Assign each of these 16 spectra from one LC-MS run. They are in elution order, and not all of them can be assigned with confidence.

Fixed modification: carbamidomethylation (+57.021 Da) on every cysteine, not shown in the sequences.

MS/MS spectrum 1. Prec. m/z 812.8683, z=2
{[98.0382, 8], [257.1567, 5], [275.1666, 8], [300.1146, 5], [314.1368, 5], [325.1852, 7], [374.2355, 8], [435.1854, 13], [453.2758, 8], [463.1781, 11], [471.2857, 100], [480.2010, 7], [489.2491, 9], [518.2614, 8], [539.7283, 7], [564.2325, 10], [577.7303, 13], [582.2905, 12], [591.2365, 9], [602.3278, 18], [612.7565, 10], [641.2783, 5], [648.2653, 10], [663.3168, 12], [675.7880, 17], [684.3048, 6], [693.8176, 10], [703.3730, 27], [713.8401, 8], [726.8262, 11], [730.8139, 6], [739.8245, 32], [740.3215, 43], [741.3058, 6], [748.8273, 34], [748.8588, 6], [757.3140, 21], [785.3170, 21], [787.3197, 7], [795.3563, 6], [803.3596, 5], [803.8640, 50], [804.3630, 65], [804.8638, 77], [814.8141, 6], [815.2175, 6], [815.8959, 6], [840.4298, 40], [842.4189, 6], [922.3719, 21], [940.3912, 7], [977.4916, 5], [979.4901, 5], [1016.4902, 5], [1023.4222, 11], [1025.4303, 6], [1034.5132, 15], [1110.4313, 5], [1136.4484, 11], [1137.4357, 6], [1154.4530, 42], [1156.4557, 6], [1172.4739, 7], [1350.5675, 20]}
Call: (pyro)-ESTYQGHHTMPVQK
Probability: 70%
Annotated peaks: {"y2-H2O": 257.1567, "y2": 275.1666, "b3": 300.1146, "internal PVQ": 325.1852, "y3": 374.2355, "a4": 435.1854, "y4-H2O": 453.2758, "b4": 463.1781, "y4": 471.2857, "internal STYQ": 480.2010, "y8(2+)": 489.2491, "b10(2+)": 577.7303, "b5": 591.2365, "y5": 602.3278, "b6": 648.2653, "y11(2+)": 663.3168, "b12(2+)": 675.7880, "y6": 703.3730, "y12(2+)": 713.8401, "b13-H2O(2+)": 730.8139, "b13(2+)": 739.8245, "b13(2+)+i": 740.3215, "y13-NH3(2+)": 748.8588, "a7": 757.3140, "b7": 785.3170, "prec-H2O(2+)": 803.8640, "prec-NH3(2+)": 804.3630, "prec-NH3(2+)+i": 804.8638, "y7": 840.4298, "b8": 922.3719, "y8": 977.4916, "y9-H2O": 1016.4902, "b9": 1023.4222, "y9": 1034.5132, "b10-H2O": 1136.4484, "b10-NH3": 1137.4357, "b10": 1154.4530, "b12": 1350.5675}

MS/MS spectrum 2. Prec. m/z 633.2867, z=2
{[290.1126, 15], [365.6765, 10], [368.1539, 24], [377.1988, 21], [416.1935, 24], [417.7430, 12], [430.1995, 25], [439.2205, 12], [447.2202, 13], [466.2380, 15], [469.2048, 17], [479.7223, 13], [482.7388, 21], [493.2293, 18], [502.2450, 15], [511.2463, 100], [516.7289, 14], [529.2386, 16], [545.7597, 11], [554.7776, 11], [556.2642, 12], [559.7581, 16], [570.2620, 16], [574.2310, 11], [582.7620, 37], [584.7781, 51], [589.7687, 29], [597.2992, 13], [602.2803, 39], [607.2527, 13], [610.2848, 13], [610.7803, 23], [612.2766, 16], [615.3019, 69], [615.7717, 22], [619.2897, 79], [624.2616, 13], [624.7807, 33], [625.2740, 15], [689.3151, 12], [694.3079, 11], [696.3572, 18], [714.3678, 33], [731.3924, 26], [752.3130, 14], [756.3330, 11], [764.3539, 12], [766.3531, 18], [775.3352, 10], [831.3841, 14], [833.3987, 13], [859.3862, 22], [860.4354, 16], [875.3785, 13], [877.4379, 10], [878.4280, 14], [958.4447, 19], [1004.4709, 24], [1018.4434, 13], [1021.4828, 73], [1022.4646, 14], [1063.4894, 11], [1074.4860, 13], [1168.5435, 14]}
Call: N(-nh3)FGSYVTHETK
Probability: 90%
Error: -10.7 ppm; Order not fixed by the main ion series: E9-K11
Annotated peaks: {"internal THE": 368.1539, "y3": 377.1988, "y7(2+)": 439.2205, "y8(2+)": 482.7388, "y9-H2O(2+)": 502.2450, "y9(2+)": 511.2463, "y10(2+)": 584.7781, "y5-H2O": 597.2992, "y5": 615.3019, "prec-NH3(2+)": 624.7807, "y6-H2O": 696.3572, "y6": 714.3678, "b7": 752.3130, "y7": 877.4379, "y9-NH3": 1004.4709, "y9": 1021.4828, "y10": 1168.5435}

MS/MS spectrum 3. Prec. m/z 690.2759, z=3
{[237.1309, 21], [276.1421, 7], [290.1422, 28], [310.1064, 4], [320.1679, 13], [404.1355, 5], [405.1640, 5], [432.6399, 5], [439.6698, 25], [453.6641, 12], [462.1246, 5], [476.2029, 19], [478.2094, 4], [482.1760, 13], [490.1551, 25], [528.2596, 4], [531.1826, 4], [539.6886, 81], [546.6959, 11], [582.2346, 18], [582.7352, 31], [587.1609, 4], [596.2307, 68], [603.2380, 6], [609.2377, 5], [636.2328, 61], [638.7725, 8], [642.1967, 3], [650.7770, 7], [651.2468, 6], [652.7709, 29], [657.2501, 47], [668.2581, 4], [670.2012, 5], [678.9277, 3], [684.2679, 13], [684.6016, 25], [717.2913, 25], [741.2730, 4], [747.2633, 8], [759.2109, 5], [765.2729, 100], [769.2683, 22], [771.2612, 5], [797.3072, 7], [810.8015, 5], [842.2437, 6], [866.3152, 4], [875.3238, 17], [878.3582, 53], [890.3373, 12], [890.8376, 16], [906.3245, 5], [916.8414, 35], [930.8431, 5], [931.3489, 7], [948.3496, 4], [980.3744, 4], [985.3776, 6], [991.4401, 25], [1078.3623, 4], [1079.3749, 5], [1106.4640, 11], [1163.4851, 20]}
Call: VHT(-h2o)ECCHGDLLECADDR
Probability: 80%
Lower-ranked matches: VHTE(-h2o)CCHGDLLECADDR (prob. 10%)
Annotated peaks, taking the likeliest candidate: {"b2": 237.1309, "y2": 290.1422, "y5-NH3(2+)": 310.1064, "b3": 320.1679, "y3": 405.1640, "b7(2+)": 453.6641, "internal CADD": 462.1246, "y4": 476.2029, "b8(2+)": 482.1760, "b9(2+)": 539.6886, "internal ECCH": 587.1609, "b10(2+)": 596.2307, "b5": 609.2377, "y5": 636.2328, "y11(2+)": 650.7770, "b11(2+)": 652.7709, "y16(3+)": 657.2501, "prec-H2O(3+)": 684.2679, "prec-NH3(3+)": 684.6016, "b12(2+)": 717.2913, "a6": 741.2730, "y6-H2O": 747.2633, "y6": 765.2729, "b6": 769.2683, "b13(2+)": 797.3072, "y13(2+)": 810.8015, "y14-H2O(2+)": 866.3152, "y14(2+)": 875.3238, "y7": 878.3582, "b15(2+)": 890.3373, "b15(2+)+i": 890.8376, "b7": 906.3245, "y15(2+)": 916.8414, "y16(2+)": 985.3776, "y8": 991.4401, "b9": 1078.3623, "b9+i": 1079.3749, "y9": 1106.4640, "y10": 1163.4851}

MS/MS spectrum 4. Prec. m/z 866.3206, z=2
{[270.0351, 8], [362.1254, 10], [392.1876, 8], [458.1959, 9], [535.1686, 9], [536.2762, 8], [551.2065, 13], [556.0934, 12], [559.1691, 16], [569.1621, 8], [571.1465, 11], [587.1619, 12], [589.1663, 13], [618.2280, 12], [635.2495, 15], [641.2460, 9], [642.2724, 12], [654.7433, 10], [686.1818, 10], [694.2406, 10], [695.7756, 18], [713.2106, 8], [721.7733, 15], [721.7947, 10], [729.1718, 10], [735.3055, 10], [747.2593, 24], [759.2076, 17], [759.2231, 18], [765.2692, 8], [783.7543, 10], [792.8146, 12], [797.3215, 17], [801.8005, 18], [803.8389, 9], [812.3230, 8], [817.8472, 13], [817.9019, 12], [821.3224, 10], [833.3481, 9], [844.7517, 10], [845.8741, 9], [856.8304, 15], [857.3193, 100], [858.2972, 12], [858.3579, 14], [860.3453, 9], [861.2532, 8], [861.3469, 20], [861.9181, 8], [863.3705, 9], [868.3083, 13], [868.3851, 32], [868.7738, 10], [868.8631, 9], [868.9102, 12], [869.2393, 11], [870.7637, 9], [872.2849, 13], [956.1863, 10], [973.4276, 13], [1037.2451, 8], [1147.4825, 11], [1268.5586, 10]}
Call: ECCHGDLLECAD(-h2o)DR
Probability: 45%
Lower-ranked matches: ECCHGDLLECADD(-h2o)R (prob. 45%)
Annotated peaks, taking the likeliest candidate: {"y4": 458.1959, "a4": 559.1691, "b4-H2O": 569.1621, "b4": 587.1619, "y5": 618.2280, "b12(2+)": 721.7733, "y12(2+)": 721.7947, "y6": 747.2593, "b6": 759.2231, "y13-H2O(2+)": 792.8146, "y13(2+)": 801.8005, "prec-H2O(2+)": 857.3193, "y7": 860.3453, "b7": 872.2849, "y8": 973.4276}

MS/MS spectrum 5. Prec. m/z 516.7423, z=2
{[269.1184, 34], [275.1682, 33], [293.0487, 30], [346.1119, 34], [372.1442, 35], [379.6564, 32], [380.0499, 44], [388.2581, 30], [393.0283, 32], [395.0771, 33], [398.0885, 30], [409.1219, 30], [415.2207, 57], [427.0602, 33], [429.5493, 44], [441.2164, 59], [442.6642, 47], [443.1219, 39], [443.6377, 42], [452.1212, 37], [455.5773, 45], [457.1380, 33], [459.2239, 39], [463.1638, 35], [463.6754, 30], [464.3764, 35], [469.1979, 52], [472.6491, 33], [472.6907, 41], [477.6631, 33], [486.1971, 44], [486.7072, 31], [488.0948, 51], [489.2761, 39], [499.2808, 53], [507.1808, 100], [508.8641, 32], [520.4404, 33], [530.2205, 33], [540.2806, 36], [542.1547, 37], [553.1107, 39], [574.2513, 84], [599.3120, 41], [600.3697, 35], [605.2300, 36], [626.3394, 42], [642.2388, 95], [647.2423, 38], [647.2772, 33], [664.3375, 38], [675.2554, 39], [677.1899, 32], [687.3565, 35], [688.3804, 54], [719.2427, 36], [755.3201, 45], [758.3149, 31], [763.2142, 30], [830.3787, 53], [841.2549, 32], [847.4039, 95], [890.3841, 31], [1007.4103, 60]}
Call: GQCGNQIGAK
Probability: 60%
Annotated peaks: {"y3": 275.1682, "b3": 346.1119, "y4": 388.2581, "y5-NH3": 499.2808, "b7": 758.3149, "y8-NH3": 830.3787, "y8": 847.4039}

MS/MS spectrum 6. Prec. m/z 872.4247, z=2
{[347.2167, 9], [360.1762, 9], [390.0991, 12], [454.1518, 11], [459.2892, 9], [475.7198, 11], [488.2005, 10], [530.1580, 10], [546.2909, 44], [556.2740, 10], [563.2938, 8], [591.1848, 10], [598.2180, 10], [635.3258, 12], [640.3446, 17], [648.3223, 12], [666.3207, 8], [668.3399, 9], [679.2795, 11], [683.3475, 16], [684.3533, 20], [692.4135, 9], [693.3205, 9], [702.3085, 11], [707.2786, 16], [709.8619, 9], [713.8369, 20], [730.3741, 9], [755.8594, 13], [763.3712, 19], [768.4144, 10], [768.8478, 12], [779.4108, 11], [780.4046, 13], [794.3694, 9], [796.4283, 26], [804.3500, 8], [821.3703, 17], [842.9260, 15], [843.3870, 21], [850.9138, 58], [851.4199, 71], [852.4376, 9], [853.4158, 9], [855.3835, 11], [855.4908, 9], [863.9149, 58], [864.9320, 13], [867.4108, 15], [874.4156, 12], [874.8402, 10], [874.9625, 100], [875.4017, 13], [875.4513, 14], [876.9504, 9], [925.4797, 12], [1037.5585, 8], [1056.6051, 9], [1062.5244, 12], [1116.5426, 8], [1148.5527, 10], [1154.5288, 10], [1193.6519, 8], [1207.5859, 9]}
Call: AFVDNCLQLHEAK(carb)R
Probability: 35%
Annotated peaks: {"internal DNC": 390.0991, "y4": 546.2909, "y5-NH3": 666.3207, "a6": 679.2795, "y5": 683.3475, "b6": 707.2786, "y11(2+)": 713.8369, "y12(2+)": 763.3712, "y6-NH3": 779.4108, "y6": 796.4283, "prec-NH3(2+)": 863.9149, "y8": 1037.5585}

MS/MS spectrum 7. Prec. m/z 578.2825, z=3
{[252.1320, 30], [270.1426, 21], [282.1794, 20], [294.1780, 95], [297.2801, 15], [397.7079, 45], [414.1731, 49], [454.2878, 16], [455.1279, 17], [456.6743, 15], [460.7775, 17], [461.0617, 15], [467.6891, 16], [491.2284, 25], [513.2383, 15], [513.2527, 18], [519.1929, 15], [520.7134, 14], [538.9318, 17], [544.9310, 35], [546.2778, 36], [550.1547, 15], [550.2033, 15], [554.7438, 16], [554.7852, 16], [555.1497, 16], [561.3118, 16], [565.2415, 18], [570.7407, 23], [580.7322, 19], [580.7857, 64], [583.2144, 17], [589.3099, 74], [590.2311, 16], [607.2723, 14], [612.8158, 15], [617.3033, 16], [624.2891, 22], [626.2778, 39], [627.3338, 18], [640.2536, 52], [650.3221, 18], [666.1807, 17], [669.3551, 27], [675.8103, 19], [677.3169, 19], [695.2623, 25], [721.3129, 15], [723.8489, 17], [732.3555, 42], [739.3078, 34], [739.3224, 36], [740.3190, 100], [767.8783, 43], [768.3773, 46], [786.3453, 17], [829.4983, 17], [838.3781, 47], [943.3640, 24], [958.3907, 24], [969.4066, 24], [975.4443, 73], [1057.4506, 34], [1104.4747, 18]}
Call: TPALVFEHVN(deam)NTDFK
Probability: 90%
Lower-ranked matches: TPALVFEHVNN(deam)TDFK (prob. 5%)
Error: -12.2 ppm; Order not fixed by the main ion series: T1-P2, N11-D13, F14-K15
Annotated peaks, taking the likeliest candidate: {"b3-H2O": 252.1320, "b3": 270.1426, "internal PAL": 282.1794, "y2": 294.1780, "internal FEH": 414.1731, "internal VFEH": 513.2383, "b10-H2O(2+)": 546.2778, "y5-NH3": 607.2723, "y5": 624.2891, "y10(2+)": 626.2778, "y11(2+)": 675.8103, "y6-H2O": 721.3129, "y12-NH3(2+)": 723.8489, "y12(2+)": 732.3555, "y6": 739.3224, "y13(2+)": 767.8783, "y13(2+)+i": 768.3773, "y7": 838.3781, "y8": 975.4443, "y9": 1104.4747}

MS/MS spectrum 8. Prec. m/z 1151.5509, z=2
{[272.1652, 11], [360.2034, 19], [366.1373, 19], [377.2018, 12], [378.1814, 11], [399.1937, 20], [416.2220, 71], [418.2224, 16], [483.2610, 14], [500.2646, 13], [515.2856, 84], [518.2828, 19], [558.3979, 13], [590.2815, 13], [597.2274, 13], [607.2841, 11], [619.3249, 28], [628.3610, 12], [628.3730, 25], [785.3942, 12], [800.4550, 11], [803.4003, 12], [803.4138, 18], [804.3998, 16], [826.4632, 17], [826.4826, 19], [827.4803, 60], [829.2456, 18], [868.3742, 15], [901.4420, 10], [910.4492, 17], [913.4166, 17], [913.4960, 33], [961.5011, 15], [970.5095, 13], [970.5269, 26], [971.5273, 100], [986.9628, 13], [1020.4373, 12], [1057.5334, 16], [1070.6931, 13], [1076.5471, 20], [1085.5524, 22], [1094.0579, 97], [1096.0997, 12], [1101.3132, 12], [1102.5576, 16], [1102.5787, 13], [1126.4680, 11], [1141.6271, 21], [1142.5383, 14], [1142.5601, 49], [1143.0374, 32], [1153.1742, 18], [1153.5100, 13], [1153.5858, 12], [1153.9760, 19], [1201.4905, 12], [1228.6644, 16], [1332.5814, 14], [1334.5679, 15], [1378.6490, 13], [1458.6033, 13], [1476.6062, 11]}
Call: TTITTTTTSS(ph)SGLGSPTIVGSPR
Probability: 30%
Lower-ranked matches: TTITTTTTS(ph)SSGLGSPTIVGSPR (prob. 20%); TTITTTTTSSS(ph)GLGSPTIVGSPR (prob. 15%); TTITTTT(ph)TSSSGLGSPTIVGSPR (prob. 10%)
Annotated peaks, taking the likeliest candidate: {"y2": 272.1652, "y4-NH3": 399.1937, "y4": 416.2220, "b5-H2O": 500.2646, "y5": 515.2856, "b5": 518.2828, "b6": 619.3249, "y6": 628.3730, "b8-H2O": 803.4138, "y8": 826.4826, "y9": 913.4960, "y10": 970.5269, "prec-H3PO4(2+)": 1102.5787, "prec-H2O(2+)": 1142.5601, "prec-NH3(2+)": 1143.0374, "b12-H2O": 1201.4905, "b13": 1332.5814, "b15-H3PO4": 1378.6490, "b15-H2O": 1458.6033}

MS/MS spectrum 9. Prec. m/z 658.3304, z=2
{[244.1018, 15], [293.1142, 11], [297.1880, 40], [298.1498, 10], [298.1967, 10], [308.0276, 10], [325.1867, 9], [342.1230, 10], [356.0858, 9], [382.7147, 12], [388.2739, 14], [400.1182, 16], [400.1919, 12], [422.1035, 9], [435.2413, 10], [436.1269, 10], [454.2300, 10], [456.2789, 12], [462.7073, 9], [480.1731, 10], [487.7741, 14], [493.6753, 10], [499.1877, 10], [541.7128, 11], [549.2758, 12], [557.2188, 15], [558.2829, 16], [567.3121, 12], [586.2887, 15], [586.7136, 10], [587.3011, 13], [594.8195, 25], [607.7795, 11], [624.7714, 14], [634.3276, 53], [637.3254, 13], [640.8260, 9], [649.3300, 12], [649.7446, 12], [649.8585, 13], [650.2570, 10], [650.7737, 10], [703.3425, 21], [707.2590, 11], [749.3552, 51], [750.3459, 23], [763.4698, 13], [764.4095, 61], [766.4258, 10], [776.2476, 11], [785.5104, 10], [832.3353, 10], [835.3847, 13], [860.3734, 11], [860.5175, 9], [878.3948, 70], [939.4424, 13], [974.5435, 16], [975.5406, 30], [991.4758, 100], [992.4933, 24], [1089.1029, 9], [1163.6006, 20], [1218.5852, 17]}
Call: PGGIIEDSCVLR
Probability: 90%
Error: -10.6 ppm; Order not fixed by the main ion series: P1-I4, S8-R12
Annotated peaks: {"a4": 297.1880, "b4": 325.1867, "b6": 567.3121, "y5": 634.3276, "prec-H2O(2+)": 649.3300, "y6": 749.3552, "y7-H2O": 860.3734, "y7": 878.3948, "y8": 991.4758}

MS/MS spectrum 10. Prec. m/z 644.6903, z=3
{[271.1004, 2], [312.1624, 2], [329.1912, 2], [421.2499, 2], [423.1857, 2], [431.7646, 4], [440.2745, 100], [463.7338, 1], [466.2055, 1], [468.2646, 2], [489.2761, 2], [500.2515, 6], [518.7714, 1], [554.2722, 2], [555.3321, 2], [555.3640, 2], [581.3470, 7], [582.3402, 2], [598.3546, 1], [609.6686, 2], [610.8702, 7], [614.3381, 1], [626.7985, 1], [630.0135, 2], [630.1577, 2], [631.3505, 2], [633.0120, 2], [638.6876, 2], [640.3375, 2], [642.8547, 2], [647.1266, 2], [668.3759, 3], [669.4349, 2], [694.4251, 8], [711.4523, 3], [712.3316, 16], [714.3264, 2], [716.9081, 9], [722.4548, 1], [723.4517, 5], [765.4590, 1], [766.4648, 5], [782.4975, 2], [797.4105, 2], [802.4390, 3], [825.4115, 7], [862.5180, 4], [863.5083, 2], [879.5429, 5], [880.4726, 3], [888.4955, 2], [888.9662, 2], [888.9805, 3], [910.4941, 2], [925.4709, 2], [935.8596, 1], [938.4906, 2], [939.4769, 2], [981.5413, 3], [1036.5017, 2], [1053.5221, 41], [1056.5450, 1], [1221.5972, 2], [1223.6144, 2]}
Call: GATNRPDIIDPAILRPGR
Probability: 70%
Lower-ranked matches: GATNRPDLLDPALLRPGR (prob. 15%)
Annotated peaks, taking the likeliest candidate: {"y3-NH3": 312.1624, "y3": 329.1912, "y8-NH3(2+)": 431.7646, "y8(2+)": 440.2745, "y4-NH3": 468.2646, "y9-NH3(2+)": 489.2761, "b5": 500.2515, "internal PDIID": 554.2722, "y5-NH3": 581.3470, "y11(2+)": 610.8702, "prec-H2O(3+)": 638.6876, "y6-NH3": 694.4251, "y6": 711.4523, "b7": 712.3316, "y13(2+)": 716.9081, "y7-NH3": 765.4590, "y7": 782.4975, "b15(2+)": 802.4390, "b8": 825.4115, "y8-NH3": 862.5180, "y8": 879.5429, "a9": 910.4941, "b9": 938.4906, "b10-NH3": 1036.5017, "b10": 1053.5221, "b12": 1221.5972}

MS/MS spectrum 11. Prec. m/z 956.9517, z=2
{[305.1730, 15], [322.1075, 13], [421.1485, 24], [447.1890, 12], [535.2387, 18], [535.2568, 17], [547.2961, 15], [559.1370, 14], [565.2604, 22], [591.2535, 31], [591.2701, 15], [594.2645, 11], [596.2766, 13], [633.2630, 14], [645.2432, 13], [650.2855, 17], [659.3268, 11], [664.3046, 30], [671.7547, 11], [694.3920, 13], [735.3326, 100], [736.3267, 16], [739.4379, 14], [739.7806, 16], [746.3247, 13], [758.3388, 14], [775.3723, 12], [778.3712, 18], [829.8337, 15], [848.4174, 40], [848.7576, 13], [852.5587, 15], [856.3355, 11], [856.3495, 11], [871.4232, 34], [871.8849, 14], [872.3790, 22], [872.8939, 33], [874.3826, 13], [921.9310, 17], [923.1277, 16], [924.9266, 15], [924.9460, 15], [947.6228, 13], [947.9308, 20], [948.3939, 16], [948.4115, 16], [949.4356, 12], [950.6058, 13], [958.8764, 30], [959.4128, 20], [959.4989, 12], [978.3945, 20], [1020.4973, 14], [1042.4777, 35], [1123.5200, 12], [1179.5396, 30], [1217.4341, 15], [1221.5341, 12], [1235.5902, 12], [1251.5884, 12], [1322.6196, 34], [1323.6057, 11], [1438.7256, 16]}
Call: no reliable match

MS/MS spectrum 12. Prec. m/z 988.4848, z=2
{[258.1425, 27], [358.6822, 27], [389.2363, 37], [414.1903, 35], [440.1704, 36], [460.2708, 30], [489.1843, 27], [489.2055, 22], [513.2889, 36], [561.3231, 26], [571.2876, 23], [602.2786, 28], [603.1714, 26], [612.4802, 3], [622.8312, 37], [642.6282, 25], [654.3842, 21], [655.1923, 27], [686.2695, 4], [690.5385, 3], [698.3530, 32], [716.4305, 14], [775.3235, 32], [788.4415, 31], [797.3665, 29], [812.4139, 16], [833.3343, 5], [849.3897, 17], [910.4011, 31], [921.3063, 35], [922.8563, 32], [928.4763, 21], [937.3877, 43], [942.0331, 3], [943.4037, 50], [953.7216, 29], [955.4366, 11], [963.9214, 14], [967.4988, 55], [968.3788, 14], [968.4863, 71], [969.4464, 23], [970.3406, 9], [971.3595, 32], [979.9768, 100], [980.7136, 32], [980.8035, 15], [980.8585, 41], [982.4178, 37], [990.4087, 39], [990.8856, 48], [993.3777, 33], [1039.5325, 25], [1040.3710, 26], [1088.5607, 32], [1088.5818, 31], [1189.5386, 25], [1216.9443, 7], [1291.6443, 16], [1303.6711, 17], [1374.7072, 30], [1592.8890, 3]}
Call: VMEEIASQEK(carb)NITALEK
Probability: 90%
Error: -19.3 ppm; Order not fixed by the main ion series: V1-I5, S7-Q8, E9-K10, N11-I12, L15-K17
Annotated peaks: {"y2-H2O": 258.1425, "y3": 389.2363, "y4": 460.2708, "y5": 561.3231, "b5": 602.2786, "y7": 788.4415, "prec-NH3(2+)": 979.9768, "y9": 1088.5818, "y11": 1303.6711, "y12": 1374.7072}

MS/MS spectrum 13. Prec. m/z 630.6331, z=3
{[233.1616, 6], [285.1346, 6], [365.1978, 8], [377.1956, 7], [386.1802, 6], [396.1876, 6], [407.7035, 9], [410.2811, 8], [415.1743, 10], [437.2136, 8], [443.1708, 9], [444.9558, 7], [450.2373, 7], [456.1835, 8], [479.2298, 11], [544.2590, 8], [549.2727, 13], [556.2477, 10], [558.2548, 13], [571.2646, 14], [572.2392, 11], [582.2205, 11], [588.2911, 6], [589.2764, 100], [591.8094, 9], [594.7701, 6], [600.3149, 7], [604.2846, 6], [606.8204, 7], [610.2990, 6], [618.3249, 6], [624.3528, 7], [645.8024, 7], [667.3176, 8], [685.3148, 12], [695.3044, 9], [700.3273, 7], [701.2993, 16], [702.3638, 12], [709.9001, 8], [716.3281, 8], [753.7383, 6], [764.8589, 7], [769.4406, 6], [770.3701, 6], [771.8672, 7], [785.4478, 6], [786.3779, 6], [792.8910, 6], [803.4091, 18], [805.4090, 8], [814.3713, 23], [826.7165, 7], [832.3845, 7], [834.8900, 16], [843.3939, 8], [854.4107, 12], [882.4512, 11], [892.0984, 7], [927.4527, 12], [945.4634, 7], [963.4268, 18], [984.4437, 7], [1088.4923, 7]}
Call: LFT(-h2o)FHADICTLPDTEK
Probability: 30%
Lower-ranked matches: LFTFHAD(-h2o)ICTLPDTEK (prob. 5%)
Annotated peaks, taking the likeliest candidate: {"a2": 233.1616, "y3": 377.1956, "b7(2+)": 407.7035, "internal HADI": 437.2136, "internal PDTE": 443.1708, "b9(2+)": 544.2590, "y5-H2O": 571.2646, "y5": 589.2764, "b10(2+)": 594.7701, "b5-H2O": 610.2990, "y12(2+)": 700.3273, "y6": 702.3638, "y13-H2O(2+)": 764.8589, "y7-NH3": 786.3779, "y7": 803.4091, "b7": 814.3713, "b8": 927.4527, "y8": 963.4268}

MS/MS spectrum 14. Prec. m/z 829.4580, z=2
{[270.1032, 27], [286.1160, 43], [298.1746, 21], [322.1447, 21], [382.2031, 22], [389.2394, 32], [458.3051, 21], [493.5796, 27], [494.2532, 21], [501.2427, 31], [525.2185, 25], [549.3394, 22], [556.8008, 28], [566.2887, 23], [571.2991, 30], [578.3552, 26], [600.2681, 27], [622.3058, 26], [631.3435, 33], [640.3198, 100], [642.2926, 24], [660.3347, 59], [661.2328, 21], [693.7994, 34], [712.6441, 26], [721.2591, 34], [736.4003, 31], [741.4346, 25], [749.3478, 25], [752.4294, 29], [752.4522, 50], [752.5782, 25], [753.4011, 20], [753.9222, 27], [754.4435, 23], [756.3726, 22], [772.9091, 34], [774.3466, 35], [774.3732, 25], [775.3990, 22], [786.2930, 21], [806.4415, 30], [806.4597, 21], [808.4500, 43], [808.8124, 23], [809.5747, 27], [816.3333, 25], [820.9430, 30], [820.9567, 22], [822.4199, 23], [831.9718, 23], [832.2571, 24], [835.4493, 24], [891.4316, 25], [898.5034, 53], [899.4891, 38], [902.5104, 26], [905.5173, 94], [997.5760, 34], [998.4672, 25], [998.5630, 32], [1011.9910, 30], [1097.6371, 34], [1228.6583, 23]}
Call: PALTEQLVNAYGILR
Probability: 50%
Annotated peaks: {"y4": 458.3051, "b5-H2O": 494.2532, "b6-H2O": 622.3058, "b6": 640.3198, "b7-NH3": 736.4003, "b7": 753.4011, "y7": 806.4597, "prec-NH3(2+)": 820.9567, "b8-NH3": 835.4493, "y8": 905.5173}

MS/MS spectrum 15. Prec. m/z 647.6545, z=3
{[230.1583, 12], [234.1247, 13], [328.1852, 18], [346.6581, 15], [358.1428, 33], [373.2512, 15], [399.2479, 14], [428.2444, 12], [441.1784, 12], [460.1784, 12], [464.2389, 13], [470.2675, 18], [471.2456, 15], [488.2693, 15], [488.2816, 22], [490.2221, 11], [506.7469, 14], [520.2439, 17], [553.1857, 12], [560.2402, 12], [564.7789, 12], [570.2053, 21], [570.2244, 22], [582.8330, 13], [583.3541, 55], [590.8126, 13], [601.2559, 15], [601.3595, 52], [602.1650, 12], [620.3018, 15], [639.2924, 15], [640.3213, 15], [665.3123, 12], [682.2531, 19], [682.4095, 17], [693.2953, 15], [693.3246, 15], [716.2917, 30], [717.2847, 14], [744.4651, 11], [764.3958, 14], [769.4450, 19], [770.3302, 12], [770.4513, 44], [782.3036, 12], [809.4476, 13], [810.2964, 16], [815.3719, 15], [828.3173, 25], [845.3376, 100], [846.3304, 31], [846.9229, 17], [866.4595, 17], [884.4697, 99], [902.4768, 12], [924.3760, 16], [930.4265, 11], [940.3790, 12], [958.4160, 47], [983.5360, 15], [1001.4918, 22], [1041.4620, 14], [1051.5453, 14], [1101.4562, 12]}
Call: no peptide assigned

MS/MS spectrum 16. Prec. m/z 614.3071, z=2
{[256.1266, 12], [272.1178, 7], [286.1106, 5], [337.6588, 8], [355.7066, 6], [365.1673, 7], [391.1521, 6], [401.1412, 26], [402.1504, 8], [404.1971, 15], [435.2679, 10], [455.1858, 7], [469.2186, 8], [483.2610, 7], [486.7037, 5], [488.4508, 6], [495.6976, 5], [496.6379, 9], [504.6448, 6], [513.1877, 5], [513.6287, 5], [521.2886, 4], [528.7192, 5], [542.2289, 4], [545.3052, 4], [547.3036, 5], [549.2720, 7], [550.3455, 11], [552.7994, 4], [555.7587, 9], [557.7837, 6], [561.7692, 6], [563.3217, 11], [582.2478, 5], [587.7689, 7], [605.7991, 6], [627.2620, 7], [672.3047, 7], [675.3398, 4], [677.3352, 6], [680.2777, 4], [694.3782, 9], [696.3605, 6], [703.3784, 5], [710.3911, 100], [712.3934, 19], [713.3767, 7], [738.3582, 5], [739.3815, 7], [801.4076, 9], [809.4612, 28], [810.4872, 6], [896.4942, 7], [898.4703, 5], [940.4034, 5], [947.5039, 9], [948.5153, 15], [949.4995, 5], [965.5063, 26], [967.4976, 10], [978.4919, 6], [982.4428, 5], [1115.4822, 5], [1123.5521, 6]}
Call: DFS(-h2o)SVFQFLR
Probability: 80%
Lower-ranked matches: DFSS(-h2o)VFQFLR (prob. 5%)
Annotated peaks, taking the likeliest candidate: {"internal S(-h2o)SV": 256.1266, "y5(2+)": 355.7066, "b4-H2O": 401.1412, "y3": 435.2679, "y8(2+)": 483.2610, "y4": 563.3217, "prec-NH3(2+)": 605.7991, "y5": 710.3911, "y6": 809.4612, "y7": 896.4942, "b8": 940.4034, "y8-H2O": 947.5039, "y8": 965.5063}

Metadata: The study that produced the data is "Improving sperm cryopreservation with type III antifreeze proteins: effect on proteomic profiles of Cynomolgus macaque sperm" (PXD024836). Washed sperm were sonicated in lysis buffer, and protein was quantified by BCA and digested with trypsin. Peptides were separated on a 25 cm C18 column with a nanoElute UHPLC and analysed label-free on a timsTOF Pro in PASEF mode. Conditions of this sample: organism: Macaca fascicularis; material: sperm. Digestion enzyme: trypsin. What were the spectra measured on? timsTOF Pro.